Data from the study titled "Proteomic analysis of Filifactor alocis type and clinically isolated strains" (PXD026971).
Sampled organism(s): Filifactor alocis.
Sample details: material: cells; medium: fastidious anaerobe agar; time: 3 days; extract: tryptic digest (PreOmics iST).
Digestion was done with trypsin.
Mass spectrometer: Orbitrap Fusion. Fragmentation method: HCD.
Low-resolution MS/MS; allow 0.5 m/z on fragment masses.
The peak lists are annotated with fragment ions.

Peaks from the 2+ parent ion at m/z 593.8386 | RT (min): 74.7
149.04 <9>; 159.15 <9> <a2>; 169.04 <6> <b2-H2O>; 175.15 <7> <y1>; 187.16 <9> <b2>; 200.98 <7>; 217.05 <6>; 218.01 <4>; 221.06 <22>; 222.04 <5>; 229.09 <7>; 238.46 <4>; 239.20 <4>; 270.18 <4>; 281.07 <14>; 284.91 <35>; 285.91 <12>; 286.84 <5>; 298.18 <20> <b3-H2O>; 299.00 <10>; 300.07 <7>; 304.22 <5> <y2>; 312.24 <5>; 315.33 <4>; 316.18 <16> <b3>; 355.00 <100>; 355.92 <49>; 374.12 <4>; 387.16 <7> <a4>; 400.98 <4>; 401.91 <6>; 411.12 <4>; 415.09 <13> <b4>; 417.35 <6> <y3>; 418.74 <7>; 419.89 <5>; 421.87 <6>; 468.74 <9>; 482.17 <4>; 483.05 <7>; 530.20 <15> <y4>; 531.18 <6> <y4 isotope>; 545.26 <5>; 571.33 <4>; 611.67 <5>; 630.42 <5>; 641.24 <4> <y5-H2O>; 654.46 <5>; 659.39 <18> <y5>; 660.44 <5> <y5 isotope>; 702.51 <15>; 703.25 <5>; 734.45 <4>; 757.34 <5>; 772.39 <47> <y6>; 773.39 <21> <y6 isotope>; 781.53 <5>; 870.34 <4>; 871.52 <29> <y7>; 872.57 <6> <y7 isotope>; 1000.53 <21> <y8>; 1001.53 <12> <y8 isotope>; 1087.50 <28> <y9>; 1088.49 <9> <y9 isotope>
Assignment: VSEVLEIIER, 0.99
Modifications: none | Elemental formula: C52H91N13O18 | Precursor error: +1.8 ppm | Matched intensity: 43% | Bond coverage: 9 of 9 | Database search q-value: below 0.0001 | Taxon: Filifactor alocis